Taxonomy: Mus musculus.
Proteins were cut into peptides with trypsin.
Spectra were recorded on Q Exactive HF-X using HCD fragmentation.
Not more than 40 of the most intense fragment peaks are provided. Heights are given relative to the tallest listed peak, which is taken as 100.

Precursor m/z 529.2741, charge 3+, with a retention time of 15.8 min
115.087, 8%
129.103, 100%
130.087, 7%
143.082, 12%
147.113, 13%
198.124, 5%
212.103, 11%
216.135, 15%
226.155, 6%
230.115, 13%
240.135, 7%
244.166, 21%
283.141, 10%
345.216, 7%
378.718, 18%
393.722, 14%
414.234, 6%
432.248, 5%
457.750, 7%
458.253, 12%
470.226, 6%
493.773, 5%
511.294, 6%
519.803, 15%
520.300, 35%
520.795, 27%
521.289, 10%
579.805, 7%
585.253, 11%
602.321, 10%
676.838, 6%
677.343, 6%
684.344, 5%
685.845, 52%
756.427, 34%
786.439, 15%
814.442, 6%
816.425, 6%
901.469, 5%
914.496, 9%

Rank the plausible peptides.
{"SKPDEKDPEKSPTK": "95%"}

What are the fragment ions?
147.11: y1
345.22: y3
432.25: y4
786.44: y7
393.72: y7^2
901.47: y8
579.81: y10^2
685.85: y12^2
216.14: b2
129.10: y1-H2O
130.09: y1-NH3
414.23: y4-H2O
676.84: y12-H2O^2
198.12: b2-H2O
470.23: internal-KPDE
585.25: internal-PDEKD
677.34: y12-H2O^2 iso1

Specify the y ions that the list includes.
y1, y3, y4, y7, y8, y10 and y12.

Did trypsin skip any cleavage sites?
Cleavage was missed after K6 and K10, for a total of 2.

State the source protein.
HECT domain E3 ubiquitin protein ligase 4 (Hectd4, E9Q2E4), residues 3808 to 3821.

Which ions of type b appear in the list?
b2.